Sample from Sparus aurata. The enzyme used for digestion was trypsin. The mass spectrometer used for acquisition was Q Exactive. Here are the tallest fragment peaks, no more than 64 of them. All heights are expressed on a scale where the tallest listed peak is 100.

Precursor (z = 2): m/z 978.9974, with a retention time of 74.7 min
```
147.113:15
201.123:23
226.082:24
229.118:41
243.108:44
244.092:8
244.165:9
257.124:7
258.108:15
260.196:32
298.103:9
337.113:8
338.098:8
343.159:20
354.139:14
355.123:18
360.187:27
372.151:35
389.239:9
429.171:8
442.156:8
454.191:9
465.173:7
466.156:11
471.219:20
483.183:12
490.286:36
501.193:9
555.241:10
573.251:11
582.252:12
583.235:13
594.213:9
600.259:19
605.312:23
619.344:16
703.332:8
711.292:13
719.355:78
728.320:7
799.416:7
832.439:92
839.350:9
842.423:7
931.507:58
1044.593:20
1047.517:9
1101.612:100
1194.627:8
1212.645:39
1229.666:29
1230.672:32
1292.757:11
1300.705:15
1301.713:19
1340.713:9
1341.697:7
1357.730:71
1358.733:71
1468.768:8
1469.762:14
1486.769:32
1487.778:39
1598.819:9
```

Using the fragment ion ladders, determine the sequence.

The precursor's neutral mass is 1955.980 Da, given m/z 978.9974 and charge 2+.

y ions in order from the C-terminus, measured from water plus a proton (19.018):
y1 147.113: +128.095 = K
y2 260.196: +113.083 = L/I
y3 389.239: +129.043 = E
y4 490.286: +101.047 = T
y5 605.312: +115.026 = D
y6 719.355: +114.043 = N
y7 832.439: +113.084 = L/I
y8 931.507: +99.068 = V
y9 1044.593: +113.086 = L/I
y10 1101.612: +57.019 = G
y11 1229.666: +128.054 = Q
y12 1300.705: +71.039 = A
y13 1357.730: +57.025 = G
y14 1486.769: +129.039 = E
Whole peptide (MH+) minus the last y ion: 470.22 = a stretch of undetermined residues

b ladder, read from the N-terminal end, beginning with a proton (1.007):
b2 229.118: +228.111 = a gap (could be D + L/I, or E + V, or M + P, in either order)
b3 343.159: +114.041 = N
b4 471.219: +128.060 = Q
b5 600.259: +129.040 = E
b(n) 728.320: +128.061 = a gap (could be Q, or A + G, in either order)

From these steps alone: <gap 228.111>NQEGAQGLVLNDTELK. L is written for L/I.

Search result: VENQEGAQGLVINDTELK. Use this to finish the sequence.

228.111 = VE (calculated 228.111)
The whole peptide comes to 1955.980 Da, against 1955.980 measured.

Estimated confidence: 99%
Peak labels:
y10	1101.61
y7	832.44
y6	719.36
y13 isotope	1358.73
y13	1357.73
y8	931.51
internal NQ	243.11
b2	229.12
y14 isotope	1487.78
y11-NH3	1212.65
y4	490.29
internal ENQ	372.15
y11 isotope	1230.67
y14	1486.77
y2	260.20
y11	1229.67
internal EN-H2O	226.08
a2	201.12
y5	605.31
y9	1044.59
b4	471.22
b3	343.16
b5	600.26
y12 isotope	1301.71
y1	147.11
y12	1300.71
internal QE	258.11
internal ENQ-H2O	354.14
b7-NH3	711.29
b5-NH3	583.24
b5-H2O	582.25
b4-NH3	454.19
y3	389.24
internal ENQE	501.19
b8-NH3	839.35
y13-NH3	1340.71
internal NQEG	429.17
y14-H2O	1468.77
internal EN	244.09
internal GAQ	257.12
b7	728.32